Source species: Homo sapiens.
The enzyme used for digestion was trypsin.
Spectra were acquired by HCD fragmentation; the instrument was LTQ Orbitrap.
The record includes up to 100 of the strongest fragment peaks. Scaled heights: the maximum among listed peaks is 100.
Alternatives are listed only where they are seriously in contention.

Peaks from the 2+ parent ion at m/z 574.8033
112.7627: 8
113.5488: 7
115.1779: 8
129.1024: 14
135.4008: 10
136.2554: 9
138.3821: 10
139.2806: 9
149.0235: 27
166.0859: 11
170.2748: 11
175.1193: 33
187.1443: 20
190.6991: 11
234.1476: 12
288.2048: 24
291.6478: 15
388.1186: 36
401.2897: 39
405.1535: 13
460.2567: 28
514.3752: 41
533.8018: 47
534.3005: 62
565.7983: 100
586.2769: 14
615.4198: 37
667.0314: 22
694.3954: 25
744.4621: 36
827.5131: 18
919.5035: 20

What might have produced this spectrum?
1. QEM(ox)ETILLR, 0.99

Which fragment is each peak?
parent-H2O^2	565.7983
y4	514.3752
y3	401.2897
y5	615.4198
y6	744.4621
b3-NH3	388.1186
y1	175.1193
y2	288.2048

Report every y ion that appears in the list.
y1, y2, y3, y4, y5 and y6.